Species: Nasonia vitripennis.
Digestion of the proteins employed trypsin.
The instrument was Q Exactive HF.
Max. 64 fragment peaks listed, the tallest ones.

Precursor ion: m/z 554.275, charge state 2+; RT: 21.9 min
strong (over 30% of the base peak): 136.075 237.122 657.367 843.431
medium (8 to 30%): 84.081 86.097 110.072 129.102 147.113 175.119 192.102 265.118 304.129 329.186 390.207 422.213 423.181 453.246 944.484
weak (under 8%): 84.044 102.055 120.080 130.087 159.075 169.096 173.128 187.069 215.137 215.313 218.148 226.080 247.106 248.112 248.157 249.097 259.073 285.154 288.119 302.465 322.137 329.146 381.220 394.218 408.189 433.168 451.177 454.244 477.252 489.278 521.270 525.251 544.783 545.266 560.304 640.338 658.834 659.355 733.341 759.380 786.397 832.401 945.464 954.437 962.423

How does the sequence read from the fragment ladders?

The precursor m/z of 554.275 at charge 2+ translates to a neutral mass of 1106.535 Da.

Reading the y ions from the C-terminus, with water plus a proton (19.018) as the start:
y1 175.119: +156.101 = R
y3 390.207: +215.088 = a gap, perhaps N + T, or Q + S
y4 489.278: +99.071 = V
y5 560.304: +71.026 = A
y6 657.367: +97.063 = P
y7 786.397: +129.030 = E
y8 843.431: +57.034 = G
y9 944.484: +101.053 = T
Spacing between the final y ion and MH+: 163.06 = Y

For the b series, read from the N-terminus and start from a proton (1.007):
b2 265.118: +264.111 = a gap, perhaps T + Y
b3 322.137: +57.019 = G
b4 451.177: +129.040 = E

So far the sequence reads YTGEPAV<gap 215.088>R, with masses in place of the unread parts.

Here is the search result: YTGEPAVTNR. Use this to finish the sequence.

215.088 Da is TN, whose residues add up to 215.091.
Whole peptide: calculated 1106.536 Da, measured 1106.535.

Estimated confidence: confident
Marked peaks:
657.367: y6
136.075: imm Y
843.431: y8
237.122: a2
265.118: b2
329.186: y6++
304.129: b3-H2O
422.213: y8++
944.484: y9
175.119: y1
390.207: y3
288.119: int. TGE
489.278: y4
560.304: y5
322.137: b3
451.177: b4
102.055: imm E
187.069: int. GE
247.106: b2-H2O
84.044: imm E-H2O
159.075: int. TG
786.397: y7
640.338: y6-NH3
545.266: precursor-H2O++
169.096: int. PA
433.168: b4-H2O